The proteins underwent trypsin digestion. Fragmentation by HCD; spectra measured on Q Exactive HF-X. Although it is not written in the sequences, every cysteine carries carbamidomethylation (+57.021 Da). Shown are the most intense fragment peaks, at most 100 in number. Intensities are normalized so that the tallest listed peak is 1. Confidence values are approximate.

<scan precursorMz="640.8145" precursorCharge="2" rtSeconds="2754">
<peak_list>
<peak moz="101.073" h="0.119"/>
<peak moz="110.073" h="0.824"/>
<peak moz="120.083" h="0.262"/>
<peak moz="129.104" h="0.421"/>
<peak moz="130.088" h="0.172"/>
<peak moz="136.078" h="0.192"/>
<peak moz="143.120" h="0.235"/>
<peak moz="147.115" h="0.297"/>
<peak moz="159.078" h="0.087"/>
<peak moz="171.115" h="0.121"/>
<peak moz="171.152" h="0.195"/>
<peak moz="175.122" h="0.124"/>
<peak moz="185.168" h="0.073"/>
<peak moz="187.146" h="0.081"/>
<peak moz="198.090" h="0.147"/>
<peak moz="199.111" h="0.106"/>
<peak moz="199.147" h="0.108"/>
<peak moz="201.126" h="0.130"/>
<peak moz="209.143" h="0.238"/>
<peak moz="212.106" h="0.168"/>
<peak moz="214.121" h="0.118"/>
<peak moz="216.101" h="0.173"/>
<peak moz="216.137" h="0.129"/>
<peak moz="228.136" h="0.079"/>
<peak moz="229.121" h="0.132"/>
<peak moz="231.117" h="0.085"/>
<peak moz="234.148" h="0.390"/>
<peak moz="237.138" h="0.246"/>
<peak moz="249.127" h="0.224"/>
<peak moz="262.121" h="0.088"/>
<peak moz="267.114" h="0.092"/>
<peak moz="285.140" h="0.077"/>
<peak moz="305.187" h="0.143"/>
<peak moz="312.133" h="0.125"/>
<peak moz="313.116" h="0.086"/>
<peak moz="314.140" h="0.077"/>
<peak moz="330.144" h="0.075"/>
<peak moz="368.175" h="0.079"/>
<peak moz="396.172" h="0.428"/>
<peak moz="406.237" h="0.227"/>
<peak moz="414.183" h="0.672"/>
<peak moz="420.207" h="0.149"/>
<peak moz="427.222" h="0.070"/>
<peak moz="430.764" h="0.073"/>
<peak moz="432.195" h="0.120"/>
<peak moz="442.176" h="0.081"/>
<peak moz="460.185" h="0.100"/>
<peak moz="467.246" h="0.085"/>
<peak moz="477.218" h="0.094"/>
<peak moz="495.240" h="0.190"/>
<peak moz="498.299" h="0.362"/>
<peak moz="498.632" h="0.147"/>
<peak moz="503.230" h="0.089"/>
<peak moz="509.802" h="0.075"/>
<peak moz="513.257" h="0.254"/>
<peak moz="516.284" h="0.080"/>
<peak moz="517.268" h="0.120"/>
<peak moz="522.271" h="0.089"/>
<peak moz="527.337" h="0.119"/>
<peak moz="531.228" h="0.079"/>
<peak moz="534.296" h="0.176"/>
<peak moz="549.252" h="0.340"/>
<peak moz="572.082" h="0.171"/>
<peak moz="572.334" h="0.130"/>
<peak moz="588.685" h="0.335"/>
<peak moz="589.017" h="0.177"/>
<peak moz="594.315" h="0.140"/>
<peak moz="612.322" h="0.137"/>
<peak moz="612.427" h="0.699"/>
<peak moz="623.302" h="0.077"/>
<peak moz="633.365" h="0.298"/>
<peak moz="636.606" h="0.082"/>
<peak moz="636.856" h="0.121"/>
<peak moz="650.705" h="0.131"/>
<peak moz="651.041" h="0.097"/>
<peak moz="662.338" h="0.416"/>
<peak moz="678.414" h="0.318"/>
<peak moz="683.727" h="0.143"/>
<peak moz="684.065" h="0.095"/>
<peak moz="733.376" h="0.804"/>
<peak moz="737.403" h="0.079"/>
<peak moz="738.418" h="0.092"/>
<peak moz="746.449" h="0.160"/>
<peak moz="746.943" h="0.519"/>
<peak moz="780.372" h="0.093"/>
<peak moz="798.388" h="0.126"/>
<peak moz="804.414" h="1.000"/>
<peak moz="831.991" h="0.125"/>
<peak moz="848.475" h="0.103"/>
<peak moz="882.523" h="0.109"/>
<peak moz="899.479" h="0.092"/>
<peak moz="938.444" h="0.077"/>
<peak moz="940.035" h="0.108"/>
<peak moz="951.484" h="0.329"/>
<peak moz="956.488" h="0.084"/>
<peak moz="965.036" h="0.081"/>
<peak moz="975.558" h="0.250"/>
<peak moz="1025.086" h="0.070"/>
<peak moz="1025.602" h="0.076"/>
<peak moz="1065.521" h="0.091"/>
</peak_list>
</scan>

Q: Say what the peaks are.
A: {"y1+ +R": 175.122, "y3+ +NM": 420.207, "y4+ +E": 549.252, "y5+ +I": 662.338, "y6+ +A": 733.376, "y7+ +A": 804.414, "y8+ +F": 951.484, "y9+ +N": 1065.521, "b3+ +GGT": 216.101, "b4+ +N": 330.144, "b5+ +F": 477.218, "b3-H2O+": 198.090, "b4-H2O+": 312.133, "b4-NH3+": 313.116, "b5-NH3+": 460.185, "b6-NH3+": 531.228, "immonium F": 120.083}

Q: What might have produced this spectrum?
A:
  GGTNFAAIENMR [0.99]

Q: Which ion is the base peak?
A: m/z 804.414, ion y7+, the last 7 residues (AAIENMR), charge 1+.

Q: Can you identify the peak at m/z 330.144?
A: The peak at m/z 330.144 belongs to b4+, i.e. the first 4 residues (GGTN), charge 1+.

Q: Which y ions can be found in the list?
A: y1, y3, y4, y5, y6, y7, y8 and y9.